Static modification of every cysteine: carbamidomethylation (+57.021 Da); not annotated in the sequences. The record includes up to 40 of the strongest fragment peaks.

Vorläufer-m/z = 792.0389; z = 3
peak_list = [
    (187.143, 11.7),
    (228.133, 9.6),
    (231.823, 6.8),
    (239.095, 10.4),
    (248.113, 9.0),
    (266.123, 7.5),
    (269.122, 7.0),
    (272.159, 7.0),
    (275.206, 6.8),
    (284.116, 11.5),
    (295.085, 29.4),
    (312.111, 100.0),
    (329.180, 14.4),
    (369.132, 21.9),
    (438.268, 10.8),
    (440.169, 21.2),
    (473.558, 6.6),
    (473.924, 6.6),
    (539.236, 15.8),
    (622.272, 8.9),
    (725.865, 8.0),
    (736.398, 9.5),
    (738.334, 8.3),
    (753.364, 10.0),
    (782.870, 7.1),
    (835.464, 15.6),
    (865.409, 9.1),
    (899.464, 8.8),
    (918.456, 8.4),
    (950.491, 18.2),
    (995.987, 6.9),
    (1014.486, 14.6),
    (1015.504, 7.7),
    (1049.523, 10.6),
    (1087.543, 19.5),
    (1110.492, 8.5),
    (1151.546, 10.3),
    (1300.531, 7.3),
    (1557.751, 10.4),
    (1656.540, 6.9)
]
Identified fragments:
ion	m/z
y2 +KK	275.206
y3 +Y	438.268
y7	899.464
y8 +D	1014.486
y9 +H	1151.546
y14^2	782.870
b2 +(+43.01)-MH	312.111
b3 +G	369.132
b4 +A	440.169
b5 +V	539.236
b7 +TL	753.364
b12	1110.492
b15^2 +LHD	738.334
y6-64	736.398
y7-64	835.464
y8-64	950.491
y9-64	1087.543
y15-64	1557.751
b6-18	622.272
a2	284.116
internal GAV	228.133
internal HGA	266.123
internal AVT	272.159
internal GAVT	329.180
Call: (+43.01)-MHGAVTLGDGGALHDVTNM(+15.99)YKK
Probability: 90%
Other candidates: nothing close
Formula: C100H160N30O33S2
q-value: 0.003
Observed mass: 2373.095 Da
Residues whose order the peaks leave open: M1-H2, T6-L7, D9-A12, V16-M19

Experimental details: The sample was taken from Flavobacterium johnsoniae UW101. Experimental condition: strain: UW101; material: soluble fraction; extract: SDS-PAGE gel bands, trypsin digest. Proteolysis was carried out with trypsin. MS/MS acquired on Orbitrap Fusion Lumos.